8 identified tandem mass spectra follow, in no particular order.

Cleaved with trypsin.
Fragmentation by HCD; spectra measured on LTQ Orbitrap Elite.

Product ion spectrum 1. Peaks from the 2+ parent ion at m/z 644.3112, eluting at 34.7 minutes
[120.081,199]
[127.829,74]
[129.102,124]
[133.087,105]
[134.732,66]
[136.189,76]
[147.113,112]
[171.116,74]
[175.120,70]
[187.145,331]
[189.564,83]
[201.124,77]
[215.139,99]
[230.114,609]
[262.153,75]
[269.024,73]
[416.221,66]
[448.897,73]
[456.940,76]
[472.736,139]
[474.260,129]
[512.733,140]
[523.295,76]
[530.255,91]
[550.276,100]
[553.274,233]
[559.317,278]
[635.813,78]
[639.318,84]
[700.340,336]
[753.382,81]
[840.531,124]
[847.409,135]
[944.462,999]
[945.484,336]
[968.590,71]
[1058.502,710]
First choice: TQNPFFYQSR
Estimated confidence: 0.99
Annotation:
[120.081,199] (Imm-F)
[127.829,74] (none)
[129.102,124] (none)
[133.087,105] (none)
[134.732,66] (none)
[136.189,76] (none)
[147.113,112] (none)
[171.116,74] (none)
[175.120,70] (y1)
[187.145,331] (none)
[189.564,83] (none)
[201.124,77] (none)
[215.139,99] (none)
[230.114,609] (b2)
[262.153,75] (y2)
[269.024,73] (none)
[416.221,66] (none)
[448.897,73] (none)
[456.940,76] (none)
[472.736,139] (y7++)
[474.260,129] (none)
[512.733,140] (none)
[523.295,76] (none)
[530.255,91] (none)
[550.276,100] (none)
[553.274,233] (y4)
[559.317,278] (none)
[635.813,78] (none)
[639.318,84] (none)
[700.340,336] (y5)
[753.382,81] (none)
[840.531,124] (none)
[847.409,135] (y6)
[944.462,999] (y7)
[945.484,336] (none)
[968.590,71] (none)
[1058.502,710] (y8)

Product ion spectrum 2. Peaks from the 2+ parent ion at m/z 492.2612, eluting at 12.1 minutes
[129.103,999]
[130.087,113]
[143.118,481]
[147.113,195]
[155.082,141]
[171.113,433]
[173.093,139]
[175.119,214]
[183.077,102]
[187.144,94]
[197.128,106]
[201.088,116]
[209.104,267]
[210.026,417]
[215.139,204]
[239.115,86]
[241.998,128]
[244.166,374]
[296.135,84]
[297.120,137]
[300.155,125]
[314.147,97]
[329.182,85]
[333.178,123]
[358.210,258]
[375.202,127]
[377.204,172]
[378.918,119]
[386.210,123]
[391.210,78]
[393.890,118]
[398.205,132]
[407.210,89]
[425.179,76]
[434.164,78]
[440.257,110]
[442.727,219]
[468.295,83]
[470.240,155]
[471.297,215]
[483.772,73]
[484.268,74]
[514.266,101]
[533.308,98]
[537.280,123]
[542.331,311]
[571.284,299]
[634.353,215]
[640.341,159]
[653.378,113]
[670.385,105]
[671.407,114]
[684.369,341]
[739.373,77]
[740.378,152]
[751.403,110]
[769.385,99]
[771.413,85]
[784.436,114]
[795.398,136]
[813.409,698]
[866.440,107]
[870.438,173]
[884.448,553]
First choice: VAELTHGEK
Estimated confidence: 0.99
Annotation:
[129.103,999] (y1-H2O)
[130.087,113] (y1-NH3)
[143.118,481] (a2)
[147.113,195] (y1)
[155.082,141] (none)
[171.113,433] (b2)
[173.093,139] (none)
[175.119,214] (none)
[183.077,102] (none)
[187.144,94] (none)
[197.128,106] (none)
[201.088,116] (none)
[209.104,267] (none)
[210.026,417] (none)
[215.139,204] (none)
[239.115,86] (none)
[241.998,128] (none)
[244.166,374] (none)
[296.135,84] (int THG)
[297.120,137] (none)
[300.155,125] (b3)
[314.147,97] (none)
[329.182,85] (none)
[333.178,123] (y3)
[358.210,258] (none)
[375.202,127] (none)
[377.204,172] (none)
[378.918,119] (none)
[386.210,123] (none)
[391.210,78] (none)
[393.890,118] (none)
[398.205,132] (y7-H2O++)
[407.210,89] (y7++)
[425.179,76] (int THGE)
[434.164,78] (none)
[440.257,110] (none)
[442.727,219] (y8++)
[468.295,83] (none)
[470.240,155] (y4)
[471.297,215] (none)
[483.772,73] (none)
[484.268,74] (none)
[514.266,101] (none)
[533.308,98] (none)
[537.280,123] (none)
[542.331,311] (none)
[571.284,299] (y5)
[634.353,215] (none)
[640.341,159] (none)
[653.378,113] (none)
[670.385,105] (none)
[671.407,114] (none)
[684.369,341] (y6)
[739.373,77] (none)
[740.378,152] (none)
[751.403,110] (none)
[769.385,99] (none)
[771.413,85] (none)
[784.436,114] (none)
[795.398,136] (y7-H2O)
[813.409,698] (y7)
[866.440,107] (y8-H2O)
[870.438,173] (none)
[884.448,553] (y8)

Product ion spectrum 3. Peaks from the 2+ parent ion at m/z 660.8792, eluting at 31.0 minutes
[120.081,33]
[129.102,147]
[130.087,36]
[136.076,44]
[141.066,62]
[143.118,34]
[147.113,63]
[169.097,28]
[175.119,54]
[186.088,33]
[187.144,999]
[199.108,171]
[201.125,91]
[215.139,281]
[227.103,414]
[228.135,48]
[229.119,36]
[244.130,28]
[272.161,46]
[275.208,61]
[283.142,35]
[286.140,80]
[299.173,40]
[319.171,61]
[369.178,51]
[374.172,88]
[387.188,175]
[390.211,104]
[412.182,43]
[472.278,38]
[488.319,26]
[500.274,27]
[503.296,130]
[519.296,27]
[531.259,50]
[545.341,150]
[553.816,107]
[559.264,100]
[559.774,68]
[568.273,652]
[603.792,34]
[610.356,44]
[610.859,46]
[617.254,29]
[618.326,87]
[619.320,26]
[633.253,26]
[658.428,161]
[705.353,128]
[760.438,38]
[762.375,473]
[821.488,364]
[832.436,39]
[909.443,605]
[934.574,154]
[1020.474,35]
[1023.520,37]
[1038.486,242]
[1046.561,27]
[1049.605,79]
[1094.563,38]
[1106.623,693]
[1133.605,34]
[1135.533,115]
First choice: TLGDIYLGNVKK
Estimated confidence: 0.99
Annotation:
[120.081,33] (none)
[129.102,147] (y1-H2O)
[130.087,36] (y1-NH3)
[136.076,44] (Imm-Y)
[141.066,62] (none)
[143.118,34] (none)
[147.113,63] (y1)
[169.097,28] (none)
[175.119,54] (none)
[186.088,33] (none)
[187.144,999] (a2)
[199.108,171] (none)
[201.125,91] (int DI-CO)
[215.139,281] (b2)
[227.103,414] (none)
[228.135,48] (none)
[229.119,36] (int DI)
[244.130,28] (none)
[272.161,46] (b3)
[275.208,61] (y2)
[283.142,35] (none)
[286.140,80] (int LGD)
[299.173,40] (none)
[319.171,61] (none)
[369.178,51] (b4-H2O)
[374.172,88] (none)
[387.188,175] (b4)
[390.211,104] (none)
[412.182,43] (none)
[472.278,38] (a5)
[488.319,26] (y4)
[500.274,27] (b5)
[503.296,130] (none)
[519.296,27] (none)
[531.259,50] (none)
[545.341,150] (y5)
[553.816,107] (y10++)
[559.264,100] (none)
[559.774,68] (none)
[568.273,652] (none)
[603.792,34] (none)
[610.356,44] (y11++)
[610.859,46] (y11++ 13C)
[617.254,29] (none)
[618.326,87] (none)
[619.320,26] (none)
[633.253,26] (none)
[658.428,161] (y6)
[705.353,128] (none)
[760.438,38] (none)
[762.375,473] (none)
[821.488,364] (y7)
[832.436,39] (none)
[909.443,605] (none)
[934.574,154] (y8)
[1020.474,35] (none)
[1023.520,37] (none)
[1038.486,242] (none)
[1046.561,27] (b10)
[1049.605,79] (y9)
[1094.563,38] (none)
[1106.623,693] (y10)
[1133.605,34] (none)
[1135.533,115] (none)

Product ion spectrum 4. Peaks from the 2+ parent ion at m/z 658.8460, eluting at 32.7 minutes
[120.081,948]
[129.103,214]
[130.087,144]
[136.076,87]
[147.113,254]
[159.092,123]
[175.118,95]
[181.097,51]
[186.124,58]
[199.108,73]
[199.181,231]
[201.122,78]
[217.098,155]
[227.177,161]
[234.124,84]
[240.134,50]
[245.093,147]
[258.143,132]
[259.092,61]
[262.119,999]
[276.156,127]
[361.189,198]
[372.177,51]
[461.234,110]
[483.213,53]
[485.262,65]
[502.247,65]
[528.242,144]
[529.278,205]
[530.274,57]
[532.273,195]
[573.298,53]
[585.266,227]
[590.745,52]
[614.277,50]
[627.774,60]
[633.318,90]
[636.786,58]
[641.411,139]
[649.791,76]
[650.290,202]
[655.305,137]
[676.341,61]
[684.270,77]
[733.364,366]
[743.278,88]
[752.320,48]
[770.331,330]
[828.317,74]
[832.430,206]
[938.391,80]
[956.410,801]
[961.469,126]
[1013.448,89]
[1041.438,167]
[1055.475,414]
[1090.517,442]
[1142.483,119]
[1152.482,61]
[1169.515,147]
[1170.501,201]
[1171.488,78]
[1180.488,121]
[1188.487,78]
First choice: IIEEVGFPQER
Estimated confidence: 0.99
Annotation:
[120.081,948] (Imm-F)
[129.103,214] (none)
[130.087,144] (none)
[136.076,87] (none)
[147.113,254] (none)
[159.092,123] (none)
[175.118,95] (y1)
[181.097,51] (none)
[186.124,58] (none)
[199.108,73] (none)
[199.181,231] (a2)
[201.122,78] (none)
[217.098,155] (none)
[227.177,161] (b2)
[234.124,84] (none)
[240.134,50] (none)
[245.093,147] (none)
[258.143,132] (none)
[259.092,61] (none)
[262.119,999] (none)
[276.156,127] (none)
[361.189,198] (none)
[372.177,51] (int IEE)
[461.234,110] (none)
[483.213,53] (none)
[485.262,65] (b4)
[502.247,65] (none)
[528.242,144] (none)
[529.278,205] (y4)
[530.274,57] (none)
[532.273,195] (none)
[573.298,53] (none)
[585.266,227] (none)
[590.745,52] (none)
[614.277,50] (none)
[627.774,60] (none)
[633.318,90] (none)
[636.786,58] (none)
[641.411,139] (none)
[649.791,76] (none)
[650.290,202] (none)
[655.305,137] (none)
[676.341,61] (y5)
[684.270,77] (none)
[733.364,366] (y6)
[743.278,88] (none)
[752.320,48] (none)
[770.331,330] (none)
[828.317,74] (none)
[832.430,206] (y7)
[938.391,80] (none)
[956.410,801] (none)
[961.469,126] (y8)
[1013.448,89] (none)
[1041.438,167] (none)
[1055.475,414] (none)
[1090.517,442] (y9)
[1142.483,119] (none)
[1152.482,61] (none)
[1169.515,147] (none)
[1170.501,201] (none)
[1171.488,78] (none)
[1180.488,121] (none)
[1188.487,78] (none)

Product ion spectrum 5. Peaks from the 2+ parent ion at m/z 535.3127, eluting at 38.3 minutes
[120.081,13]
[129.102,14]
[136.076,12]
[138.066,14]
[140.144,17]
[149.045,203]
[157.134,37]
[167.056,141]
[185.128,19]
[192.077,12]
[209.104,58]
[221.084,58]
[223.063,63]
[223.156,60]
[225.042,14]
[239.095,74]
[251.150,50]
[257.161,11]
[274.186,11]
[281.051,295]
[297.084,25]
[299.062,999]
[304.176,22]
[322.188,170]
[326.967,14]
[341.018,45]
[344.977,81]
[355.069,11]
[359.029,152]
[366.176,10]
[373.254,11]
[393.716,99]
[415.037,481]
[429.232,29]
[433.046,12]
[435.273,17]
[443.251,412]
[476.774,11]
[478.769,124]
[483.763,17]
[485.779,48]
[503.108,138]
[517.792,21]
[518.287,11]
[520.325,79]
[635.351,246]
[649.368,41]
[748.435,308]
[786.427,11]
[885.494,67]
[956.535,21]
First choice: LAHIDFVRV
Estimated confidence: 0.99
Annotation:
[120.081,13] (Imm-F)
[129.102,14] (none)
[136.076,12] (none)
[138.066,14] (none)
[140.144,17] (none)
[149.045,203] (none)
[157.134,37] (a2)
[167.056,141] (none)
[185.128,19] (b2)
[192.077,12] (none)
[209.104,58] (none)
[221.084,58] (none)
[223.063,63] (none)
[223.156,60] (none)
[225.042,14] (none)
[239.095,74] (none)
[251.150,50] (none)
[257.161,11] (y2-NH3)
[274.186,11] (y2)
[281.051,295] (none)
[297.084,25] (none)
[299.062,999] (none)
[304.176,22] (b3-H2O)
[322.188,170] (b3)
[326.967,14] (none)
[341.018,45] (none)
[344.977,81] (none)
[355.069,11] (none)
[359.029,152] (none)
[366.176,10] (int HID)
[373.254,11] (y3)
[393.716,99] (none)
[415.037,481] (none)
[429.232,29] (none)
[433.046,12] (none)
[435.273,17] (b4)
[443.251,412] (y7++)
[476.774,11] (b8++)
[478.769,124] (y8++)
[483.763,17] (none)
[485.779,48] (none)
[503.108,138] (none)
[517.792,21] (none)
[518.287,11] (none)
[520.325,79] (y4)
[635.351,246] (y5)
[649.368,41] (none)
[748.435,308] (y6)
[786.427,11] (none)
[885.494,67] (y7)
[956.535,21] (y8)

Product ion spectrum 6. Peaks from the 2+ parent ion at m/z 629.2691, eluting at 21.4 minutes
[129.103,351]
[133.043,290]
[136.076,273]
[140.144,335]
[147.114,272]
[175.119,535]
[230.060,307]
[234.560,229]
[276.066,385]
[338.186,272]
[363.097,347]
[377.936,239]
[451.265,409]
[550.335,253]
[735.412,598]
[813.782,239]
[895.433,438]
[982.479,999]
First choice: C[Carbamidomethyl]DSC[Carbamidomethyl]GQVLYR
Estimated confidence: 0.99
Annotation:
[129.103,351] (none)
[133.043,290] (a1)
[136.076,273] (Imm-Y)
[140.144,335] (none)
[147.114,272] (none)
[175.119,535] (y1)
[230.060,307] (none)
[234.560,229] (none)
[276.066,385] (b2)
[338.186,272] (y2)
[363.097,347] (b3)
[377.936,239] (none)
[451.265,409] (y3)
[550.335,253] (y4)
[735.412,598] (y6)
[813.782,239] (none)
[895.433,438] (y7)
[982.479,999] (y8)

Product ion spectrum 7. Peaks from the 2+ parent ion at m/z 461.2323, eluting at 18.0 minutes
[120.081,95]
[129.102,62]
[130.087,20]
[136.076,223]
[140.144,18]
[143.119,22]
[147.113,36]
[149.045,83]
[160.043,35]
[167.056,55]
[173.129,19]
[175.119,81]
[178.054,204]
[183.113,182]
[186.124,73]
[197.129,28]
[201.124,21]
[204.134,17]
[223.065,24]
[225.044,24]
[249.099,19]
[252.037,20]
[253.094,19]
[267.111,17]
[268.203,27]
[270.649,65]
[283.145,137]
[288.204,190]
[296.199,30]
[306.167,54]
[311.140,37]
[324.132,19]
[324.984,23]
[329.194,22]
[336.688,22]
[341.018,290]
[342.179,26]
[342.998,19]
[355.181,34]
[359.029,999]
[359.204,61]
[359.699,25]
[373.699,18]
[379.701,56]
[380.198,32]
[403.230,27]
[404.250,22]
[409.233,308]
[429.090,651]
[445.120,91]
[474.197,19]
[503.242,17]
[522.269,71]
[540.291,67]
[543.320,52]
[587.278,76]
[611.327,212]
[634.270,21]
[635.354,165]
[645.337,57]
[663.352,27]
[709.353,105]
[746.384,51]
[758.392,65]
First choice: YFAHDIR
Estimated confidence: 0.99
Annotation:
[120.081,95] (Imm-F)
[129.102,62] (none)
[130.087,20] (none)
[136.076,223] (Imm-Y)
[140.144,18] (none)
[143.119,22] (none)
[147.113,36] (none)
[149.045,83] (none)
[160.043,35] (none)
[167.056,55] (none)
[173.129,19] (none)
[175.119,81] (y1)
[178.054,204] (none)
[183.113,182] (none)
[186.124,73] (none)
[197.129,28] (none)
[201.124,21] (none)
[204.134,17] (none)
[223.065,24] (none)
[225.044,24] (none)
[249.099,19] (none)
[252.037,20] (none)
[253.094,19] (none)
[267.111,17] (none)
[268.203,27] (none)
[270.649,65] (y4++)
[283.145,137] (a2)
[288.204,190] (y2)
[296.199,30] (none)
[306.167,54] (y5++)
[311.140,37] (b2)
[324.132,19] (int AHD)
[324.984,23] (none)
[329.194,22] (none)
[336.688,22] (none)
[341.018,290] (none)
[342.179,26] (none)
[342.998,19] (none)
[355.181,34] (none)
[359.029,999] (none)
[359.204,61] (none)
[359.699,25] (none)
[373.699,18] (none)
[379.701,56] (y6++)
[380.198,32] (none)
[403.230,27] (y3)
[404.250,22] (none)
[409.233,308] (none)
[429.090,651] (none)
[445.120,91] (none)
[474.197,19] (none)
[503.242,17] (none)
[522.269,71] (none)
[540.291,67] (y4)
[543.320,52] (none)
[587.278,76] (none)
[611.327,212] (y5)
[634.270,21] (b5)
[635.354,165] (none)
[645.337,57] (none)
[663.352,27] (none)
[709.353,105] (none)
[746.384,51] (none)
[758.392,65] (y6)

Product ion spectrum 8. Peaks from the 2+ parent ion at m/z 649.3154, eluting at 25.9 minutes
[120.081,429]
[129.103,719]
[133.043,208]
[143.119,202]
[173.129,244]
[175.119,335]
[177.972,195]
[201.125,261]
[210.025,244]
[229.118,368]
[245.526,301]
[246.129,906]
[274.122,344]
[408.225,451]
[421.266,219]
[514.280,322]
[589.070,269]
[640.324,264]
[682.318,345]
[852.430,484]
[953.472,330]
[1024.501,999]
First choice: C[Carbamidomethyl]IATGIDYQTR
Estimated confidence: 0.99
Annotation:
[120.081,429] (none)
[129.103,719] (none)
[133.043,208] (a1)
[143.119,202] (none)
[173.129,244] (none)
[175.119,335] (y1)
[177.972,195] (none)
[201.125,261] (int ID-CO)
[210.025,244] (none)
[229.118,368] (int ID)
[245.526,301] (none)
[246.129,906] (a2)
[274.122,344] (b2)
[408.225,451] (none)
[421.266,219] (none)
[514.280,322] (none)
[589.070,269] (none)
[640.324,264] (none)
[682.318,345] (y5)
[852.430,484] (y7)
[953.472,330] (y8)
[1024.501,999] (y9)